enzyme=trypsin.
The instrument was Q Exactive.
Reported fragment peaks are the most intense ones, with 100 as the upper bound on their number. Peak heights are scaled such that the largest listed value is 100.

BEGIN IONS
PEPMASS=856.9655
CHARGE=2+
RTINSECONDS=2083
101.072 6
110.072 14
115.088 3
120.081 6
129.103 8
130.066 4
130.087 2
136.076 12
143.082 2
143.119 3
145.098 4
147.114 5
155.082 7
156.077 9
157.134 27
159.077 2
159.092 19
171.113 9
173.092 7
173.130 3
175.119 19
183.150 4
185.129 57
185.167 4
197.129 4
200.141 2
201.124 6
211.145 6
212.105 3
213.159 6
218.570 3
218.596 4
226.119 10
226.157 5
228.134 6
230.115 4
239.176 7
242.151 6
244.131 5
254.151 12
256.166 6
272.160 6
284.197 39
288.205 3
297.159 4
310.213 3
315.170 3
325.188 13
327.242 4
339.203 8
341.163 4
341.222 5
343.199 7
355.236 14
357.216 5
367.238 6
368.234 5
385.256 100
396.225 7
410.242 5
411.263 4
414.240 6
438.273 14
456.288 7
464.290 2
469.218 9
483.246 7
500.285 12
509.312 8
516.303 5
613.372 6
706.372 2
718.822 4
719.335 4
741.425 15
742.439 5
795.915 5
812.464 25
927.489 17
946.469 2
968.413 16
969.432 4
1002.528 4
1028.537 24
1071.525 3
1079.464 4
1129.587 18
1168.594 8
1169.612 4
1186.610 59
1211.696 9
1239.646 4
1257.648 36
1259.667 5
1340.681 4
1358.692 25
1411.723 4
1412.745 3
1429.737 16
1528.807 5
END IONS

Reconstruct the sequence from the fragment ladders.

The precursor appears at m/z 856.9655 with charge 2+; its neutral mass is 1711.916 Da.

y series (read from the C-terminus; start 19.018, water plus a proton):
y1 175.119: +156.101 = R
y2 288.205: +113.086 = L/I
y3 385.256: +97.051 = P
y4 500.285: +115.029 = D
y5 613.372: +113.087 = L/I
y(n) 741.425: +128.053 = a gap that fits Q, or A + G (order open)
y(n) 812.464: +71.039 = A
y(n) 927.489: +115.025 = D
y(n) 1028.537: +101.048 = T
y(n) 1129.587: +101.050 = T
y(n) 1186.610: +57.023 = G
y(n) 1257.648: +71.038 = A
y(n) 1358.692: +101.044 = T
y(n) 1429.737: +71.045 = A
y(n) 1528.807: +99.070 = V
The last y ion falls 184.12 short of MH+, which corresponds to a gap that fits A + L/I (order open)

For the b series, read from the N-terminus and start from a proton (1.007):
b2 185.129: +184.122 = a gap that fits A + L/I (order open)
b3 284.197: +99.068 = V
b4 355.236: +71.039 = A
b5 456.288: +101.052 = T

That gives (184.122 Da)VATAGTTDA(128.053 Da)LDPLR; these steps do not settle the rest. Each L may be isoleucine.

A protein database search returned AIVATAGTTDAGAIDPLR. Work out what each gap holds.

Gap 184.122 -> AI (184.121)
Gap 128.053 -> GA (128.059)
Its calculated mass is 1711.910 Da, and the precursor gives 1711.916.

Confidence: 0.99
Ions assigned: 143.12 [int VA-CO], 145.10 [int AT-CO], 155.08 [int AT-H2O], 157.13 [a2+], 159.08 [int GT], 171.11 [int VA], 173.09 [int AT], 175.12 [y1+], 183.15 [int PL-CO], 185.13 [b2+], 185.17 [int IV-CO], 211.15 [int PL], 212.11 [int TAG-H2O], 213.16 [int IV], 226.12 [int ATA-H2O], 230.12 [int TAG], 242.15 [int GAI], 244.13 [int ATA], 254.15 [int VAT-H2O], 272.16 [int VAT], 284.20 [b3+], 288.21 [y2+], 327.24 [a4+], 343.20 [int VATA], 355.24 [b4+], 368.23 [y3-NH3+], 385.26 [y3+], 438.27 [b5-H2O+], 456.29 [b5+], 500.29 [y4+], 509.31 [b6-H2O+], 613.37 [y5+], 706.37 [y15-H2O++], 741.43 [y7+], 812.46 [y8+], 927.49 [y9+], 1028.54 [y10+], 1129.59 [y11+], 1168.59 [y12-H2O+], 1186.61 [y12+], 1239.65 [y13-H2O+], 1257.65 [y13+], 1340.68 [y14-H2O+], 1358.69 [y14+], 1411.72 [y15-H2O+], 1429.74 [y15+], 1528.81 [y16+]